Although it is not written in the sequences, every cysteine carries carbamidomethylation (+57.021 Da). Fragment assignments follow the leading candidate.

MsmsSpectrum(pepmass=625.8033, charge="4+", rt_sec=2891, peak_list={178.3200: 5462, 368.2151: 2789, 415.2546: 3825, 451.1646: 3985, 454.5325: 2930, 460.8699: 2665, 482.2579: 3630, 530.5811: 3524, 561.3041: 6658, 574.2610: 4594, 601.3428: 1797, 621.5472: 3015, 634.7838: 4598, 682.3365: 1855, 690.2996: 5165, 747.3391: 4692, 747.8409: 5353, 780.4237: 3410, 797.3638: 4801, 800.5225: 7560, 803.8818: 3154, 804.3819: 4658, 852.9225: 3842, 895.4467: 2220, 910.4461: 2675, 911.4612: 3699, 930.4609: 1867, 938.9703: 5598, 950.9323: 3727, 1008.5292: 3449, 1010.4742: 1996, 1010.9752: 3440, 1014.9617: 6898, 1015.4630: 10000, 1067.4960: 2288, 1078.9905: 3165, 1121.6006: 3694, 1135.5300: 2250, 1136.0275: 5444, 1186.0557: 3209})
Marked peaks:
* 780.4237 = y6
* 911.4612 = y7
* 1121.6006 = y9
* 561.3041 = y9++
* 601.3428 = z5
* 895.4467 = z7
* 1008.5292 = z8
* 852.9225 = z15++
* 1010.4742 = z18++
* 1067.4960 = z19++
* 1136.0275 = z20++
* 690.2996 = b13++
* 530.5811 = b15+++
* 574.2610 = b16+++
* 368.2151 = c3
* 482.2579 = c4
* 682.3365 = c6
* 797.3638 = c7
* 634.7838 = c12++
* 747.3391 = c14++
* 803.8818 = c15++
* 950.9323 = c17++
* 1014.9617 = c18++
* 1078.9905 = c19++
* 1135.5300 = c20++
* 1186.0557 = c21++
* 621.5472 = parent-NH3++++
* 747.8409 = c14++ 13C
* 804.3819 = c15++ 13C
* 1010.9752 = z18++ 13C
* 1015.4630 = c18++ 13C
Suggested sequence: RGHNEADEPSGTQPLMYQQITK
Posterior probability: 50%
Runners-up: RGHNEADEPSGTQPIMYQQITK (confidence 50%)

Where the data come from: Experimental condition: organism: Homo sapiens; method: Orbitrap Fusion Lumos, trypsin digest, EThcD. Protein digestion was performed with trypsin. Fragmented using EThcD.